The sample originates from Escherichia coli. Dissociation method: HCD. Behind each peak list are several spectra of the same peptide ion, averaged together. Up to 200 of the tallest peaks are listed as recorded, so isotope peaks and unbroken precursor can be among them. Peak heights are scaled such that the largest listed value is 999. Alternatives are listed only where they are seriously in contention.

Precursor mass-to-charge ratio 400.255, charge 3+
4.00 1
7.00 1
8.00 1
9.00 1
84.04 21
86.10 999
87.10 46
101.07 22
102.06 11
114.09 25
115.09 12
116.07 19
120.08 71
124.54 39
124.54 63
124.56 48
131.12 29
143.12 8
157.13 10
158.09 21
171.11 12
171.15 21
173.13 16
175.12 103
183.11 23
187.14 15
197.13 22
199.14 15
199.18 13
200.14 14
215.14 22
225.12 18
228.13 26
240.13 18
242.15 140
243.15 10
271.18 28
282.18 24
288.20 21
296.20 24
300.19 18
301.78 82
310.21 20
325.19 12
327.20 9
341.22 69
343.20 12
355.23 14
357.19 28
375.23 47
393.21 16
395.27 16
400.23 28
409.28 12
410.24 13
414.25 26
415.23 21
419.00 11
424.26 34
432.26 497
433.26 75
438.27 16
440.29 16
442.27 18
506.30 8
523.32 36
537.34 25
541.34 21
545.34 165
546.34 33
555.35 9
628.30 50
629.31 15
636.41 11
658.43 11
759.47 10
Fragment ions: 175.12 = y1 +R, 288.20 = y2 +L, 375.23 = y3 +S, 432.26 = y4 +G, 545.34 = y5 +L, 658.43 = y6 +L, 759.47 = y7 +T, 242.15 = b2 +LQ, 341.22 = b3 +V, 440.29 = b4 +V, 541.34 = b5 +T, 158.09 = y1-NH3, 271.18 = y2-NH3, 414.25 = y4-H2O, 415.23 = y4-NH3, 225.12 = b2-NH3, 523.32 = b5-H2O, 636.41 = b6-H2O, 143.12 = int LG-CO, 171.11 = int LG, 171.15 = int VV-CO, 187.14 = int TL-CO, 197.13 = int TL-H2O, 199.14 = int VV, 200.14 = int QV-CO, 215.14 = int TL, 228.13 = int QV, 282.18 = int VVT-H2O, 300.19 = int VVT, 327.20 = int QVV, 84.04 = Q-NH3 immonium, 86.10 = L/I immonium, 101.07 = Q immonium, 87.10 = L/I immonium 13C, 243.15 = b2 13C, 433.26 = y4 13C, 546.34 = y5 13C
Putative peptide: LQVVTLLGSLR (firm)
PTMs: none
Calculated monoisotopic mass: 1197.7445 Da